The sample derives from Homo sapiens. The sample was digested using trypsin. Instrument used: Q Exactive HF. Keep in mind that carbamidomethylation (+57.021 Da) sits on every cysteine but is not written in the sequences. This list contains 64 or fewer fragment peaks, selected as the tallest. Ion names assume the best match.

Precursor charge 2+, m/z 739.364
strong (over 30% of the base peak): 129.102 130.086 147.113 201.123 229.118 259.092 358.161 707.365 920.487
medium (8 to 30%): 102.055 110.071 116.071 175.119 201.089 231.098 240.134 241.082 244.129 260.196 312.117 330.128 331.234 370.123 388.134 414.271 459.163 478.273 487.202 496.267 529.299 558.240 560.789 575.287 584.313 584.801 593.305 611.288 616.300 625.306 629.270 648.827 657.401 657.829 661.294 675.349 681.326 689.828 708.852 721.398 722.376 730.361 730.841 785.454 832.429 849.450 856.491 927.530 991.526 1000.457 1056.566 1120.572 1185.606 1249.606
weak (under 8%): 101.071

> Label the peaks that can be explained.
imm Q	101.07
imm E	102.06
y1-H2O	129.10
y1-NH3	130.09
y1	147.11
a2	201.12
b2	229.12
int EE-CO	231.10
int EE-H2O	241.08
int KN[+0.9840]	244.13
int EE	259.09
y2	260.20
int EEA-H2O	312.12
int EEA	330.13
y3	331.23
b3	358.16
int EEE-H2O	370.12
int EEE	388.13
y4-CH4SO	414.27
y4	478.27
b4	487.20
y9++	496.27
y5-CH4SO	529.30
b5	558.24
y10++	560.79
y5	593.31
y11-H2O++	616.30
y11++	625.31
b6	629.27
y12-CH4SO++	657.83
y12-NH3++	681.33
y12++	689.83
p-CH4SO++	707.37
y6	721.40
p-H2O++	730.36
p-NH3++	730.84
y7-CH4SO	785.45
y7-NH3	832.43
y7	849.45
y8-CH4SO	856.49
y8	920.49
y9-CH4SO	927.53
y9	991.53
b9	1000.46
y10-CH4SO	1056.57
y10	1120.57
y11-CH4SO	1185.61
y11	1249.61

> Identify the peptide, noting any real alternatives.
VEEEAAQKN[+0.9840]M[+15.9949]ALK (0.99)

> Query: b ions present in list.
b2, b3, b4, b5, b6 and b9.

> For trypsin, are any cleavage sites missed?
1: after K8.